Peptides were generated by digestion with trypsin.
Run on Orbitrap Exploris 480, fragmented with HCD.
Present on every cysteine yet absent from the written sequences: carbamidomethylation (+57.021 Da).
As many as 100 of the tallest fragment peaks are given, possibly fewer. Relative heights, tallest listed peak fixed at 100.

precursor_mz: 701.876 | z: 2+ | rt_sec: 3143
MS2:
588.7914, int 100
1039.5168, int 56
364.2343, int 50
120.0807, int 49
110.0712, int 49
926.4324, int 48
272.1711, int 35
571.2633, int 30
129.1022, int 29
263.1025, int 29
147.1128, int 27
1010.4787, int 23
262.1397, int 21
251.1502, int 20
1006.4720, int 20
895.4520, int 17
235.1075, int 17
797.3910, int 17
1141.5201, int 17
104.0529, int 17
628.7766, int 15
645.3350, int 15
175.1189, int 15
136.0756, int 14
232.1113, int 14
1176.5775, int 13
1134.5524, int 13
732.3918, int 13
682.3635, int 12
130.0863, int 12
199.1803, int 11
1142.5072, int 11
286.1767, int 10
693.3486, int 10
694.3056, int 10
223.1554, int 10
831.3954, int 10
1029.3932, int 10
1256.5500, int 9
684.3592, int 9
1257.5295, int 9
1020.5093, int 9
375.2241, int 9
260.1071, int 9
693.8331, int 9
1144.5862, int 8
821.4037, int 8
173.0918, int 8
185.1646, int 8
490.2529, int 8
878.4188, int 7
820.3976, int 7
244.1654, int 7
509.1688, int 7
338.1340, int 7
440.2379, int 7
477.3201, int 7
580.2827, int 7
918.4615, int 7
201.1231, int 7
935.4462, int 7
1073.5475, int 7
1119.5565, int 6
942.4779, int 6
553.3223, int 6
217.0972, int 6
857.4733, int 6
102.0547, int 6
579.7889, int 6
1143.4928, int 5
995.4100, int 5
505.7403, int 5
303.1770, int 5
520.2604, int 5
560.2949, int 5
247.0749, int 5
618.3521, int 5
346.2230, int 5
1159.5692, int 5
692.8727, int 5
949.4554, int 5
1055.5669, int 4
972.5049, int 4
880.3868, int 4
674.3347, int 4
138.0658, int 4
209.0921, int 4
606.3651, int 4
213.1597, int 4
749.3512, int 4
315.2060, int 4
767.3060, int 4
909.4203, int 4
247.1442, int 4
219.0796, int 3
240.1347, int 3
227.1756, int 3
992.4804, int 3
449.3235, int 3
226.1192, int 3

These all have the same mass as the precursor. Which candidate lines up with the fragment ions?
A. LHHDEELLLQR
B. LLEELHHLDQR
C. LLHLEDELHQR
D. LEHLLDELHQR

The answer is C, LLHLEDELHQR. Counting the matched b and y ions gives 4 for A, 6 for B, 16 for C and 8 for D.

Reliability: 0.99
Identified fragments: 175.1189 = y1, 303.1770 = y2, 440.2379 = y3, 553.3223 = y4, 682.3635 = y5, 797.3910 = y6, 926.4324 = y7, 1039.5168 = y8, 520.2604 = y8²⁺, 1176.5775 = y9, 588.7914 = y9²⁺, 645.3350 = y10²⁺, 227.1756 = b2, 364.2343 = b3, 477.3201 = b4, 606.3651 = b5, 579.7889 = y9-H2O²⁺, 580.2827 = y9-NH3²⁺, 346.2230 = b3-H2O, 199.1803 = a2, 449.3235 = a4, 692.8727 = precursor-H2O²⁺, 102.0547 = immonium E, 110.0712 = immonium H
Looks chimeric with: FDMDYNKDIDK, 2+, precursor 702.31. Ions: 147.1128 = y1, 262.1397 = y2, 263.1025 = b2, 375.2241 = y3, 490.2529 = y4, 509.1688 = b4, 732.3918 = y6, 895.4520 = y7, 1010.4787 = y8, 1029.3932 = b8, 1141.5201 = y9, 1256.5500 = y10